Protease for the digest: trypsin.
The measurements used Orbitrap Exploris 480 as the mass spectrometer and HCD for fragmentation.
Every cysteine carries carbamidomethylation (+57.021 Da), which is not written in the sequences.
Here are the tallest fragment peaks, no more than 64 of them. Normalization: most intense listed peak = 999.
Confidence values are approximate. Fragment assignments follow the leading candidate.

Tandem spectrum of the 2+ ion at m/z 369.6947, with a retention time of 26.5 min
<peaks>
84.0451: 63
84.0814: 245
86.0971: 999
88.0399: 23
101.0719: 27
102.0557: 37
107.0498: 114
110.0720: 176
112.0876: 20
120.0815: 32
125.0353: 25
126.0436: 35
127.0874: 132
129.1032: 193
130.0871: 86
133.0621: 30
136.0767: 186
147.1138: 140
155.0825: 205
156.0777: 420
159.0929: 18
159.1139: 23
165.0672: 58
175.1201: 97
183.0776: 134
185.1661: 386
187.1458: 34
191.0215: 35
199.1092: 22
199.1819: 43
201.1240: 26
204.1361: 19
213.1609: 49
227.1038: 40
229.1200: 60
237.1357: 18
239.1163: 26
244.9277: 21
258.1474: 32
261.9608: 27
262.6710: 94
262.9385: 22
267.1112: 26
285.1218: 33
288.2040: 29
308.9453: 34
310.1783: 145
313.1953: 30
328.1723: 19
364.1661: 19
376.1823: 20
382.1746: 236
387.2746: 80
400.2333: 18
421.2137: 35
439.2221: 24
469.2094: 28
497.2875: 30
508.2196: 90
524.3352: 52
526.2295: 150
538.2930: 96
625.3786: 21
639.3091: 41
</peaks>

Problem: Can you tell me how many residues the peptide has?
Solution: Residues: 7.

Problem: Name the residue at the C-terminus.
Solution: H (histidine).

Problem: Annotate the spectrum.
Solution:
ion	m/z
Imm-E-18	84.0451
Imm-L/I	86.0971
Imm-E	102.0557
Imm-H	110.0720
y_1	156.0777
a_2	185.1661
internal PE-28	199.1092
b_2	213.1609
internal PE	227.1038
internal IGS	258.1474
y_2-18	267.1112
y_2	285.1218
y_3-18	364.1661
y_3	382.1746
y_4	469.2094
y_5-18	508.2196
y_5	526.2295
y_6	639.3091

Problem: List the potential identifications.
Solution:
1) VIGSPEH (very high, 99%)

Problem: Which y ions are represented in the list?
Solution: y1, y2, y3, y4, y5 and y6.

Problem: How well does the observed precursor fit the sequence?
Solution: The m/z should be 369.6927 in theory, so the error is +5.5 ppm.